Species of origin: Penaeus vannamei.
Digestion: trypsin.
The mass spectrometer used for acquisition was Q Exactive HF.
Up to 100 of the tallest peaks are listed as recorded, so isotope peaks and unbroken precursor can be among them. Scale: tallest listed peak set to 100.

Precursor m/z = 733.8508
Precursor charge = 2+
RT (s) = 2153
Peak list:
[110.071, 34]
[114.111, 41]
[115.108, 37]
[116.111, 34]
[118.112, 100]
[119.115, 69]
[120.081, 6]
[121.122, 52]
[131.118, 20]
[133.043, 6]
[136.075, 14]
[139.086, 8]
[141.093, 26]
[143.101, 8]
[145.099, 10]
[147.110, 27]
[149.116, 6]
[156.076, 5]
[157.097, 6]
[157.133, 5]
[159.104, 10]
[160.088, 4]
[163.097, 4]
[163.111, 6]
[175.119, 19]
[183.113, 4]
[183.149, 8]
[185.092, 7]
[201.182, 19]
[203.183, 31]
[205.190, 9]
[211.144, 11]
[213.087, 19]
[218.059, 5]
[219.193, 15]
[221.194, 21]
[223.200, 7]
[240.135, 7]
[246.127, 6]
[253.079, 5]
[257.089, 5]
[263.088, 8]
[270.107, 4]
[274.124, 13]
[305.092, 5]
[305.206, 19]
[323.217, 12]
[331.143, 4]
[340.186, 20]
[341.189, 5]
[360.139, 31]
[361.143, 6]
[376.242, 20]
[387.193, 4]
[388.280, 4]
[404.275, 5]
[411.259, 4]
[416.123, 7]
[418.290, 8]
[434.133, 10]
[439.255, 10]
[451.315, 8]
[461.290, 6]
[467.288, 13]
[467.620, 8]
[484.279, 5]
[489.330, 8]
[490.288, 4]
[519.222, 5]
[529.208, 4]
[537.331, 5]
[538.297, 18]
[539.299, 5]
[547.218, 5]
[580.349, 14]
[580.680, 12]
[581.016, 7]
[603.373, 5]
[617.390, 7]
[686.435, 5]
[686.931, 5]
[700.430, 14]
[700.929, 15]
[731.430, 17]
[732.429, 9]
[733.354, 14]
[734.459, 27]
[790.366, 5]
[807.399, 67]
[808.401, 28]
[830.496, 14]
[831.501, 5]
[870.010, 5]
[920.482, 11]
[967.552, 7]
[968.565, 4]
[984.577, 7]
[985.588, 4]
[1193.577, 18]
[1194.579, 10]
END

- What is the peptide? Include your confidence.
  {"LC(cam)GSEIPGDIYSR": "firm, 99%"}

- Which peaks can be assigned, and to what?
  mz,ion
114.111,tag reporter
115.108,tag reporter
116.111,tag reporter
118.112,tag reporter
119.115,tag reporter
121.122,tag reporter
133.043,C(cam) immonium
136.075,Y immonium
175.119,y1
246.127,a2
274.124,b2
331.143,b3
519.222,a5
529.208,b5-18
538.297,y4
539.299,y4 13C
547.218,b5
790.366,y7-17
807.399,y7
808.401,y7 13C
920.482,y8
1193.577,y11
1194.579,y11 13C

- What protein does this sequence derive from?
  Putative cubilin-like (C7M84_017099, A0A3R7PZX7), residues 230 to 242.

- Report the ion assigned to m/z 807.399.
  The peak at m/z 807.399 is the ion y7, which here means the last 7 residues (PGDIYSR), charge 1+.

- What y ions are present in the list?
  y1, y4, y7, y8 and y11.

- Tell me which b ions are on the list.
  b2, b3 and b5.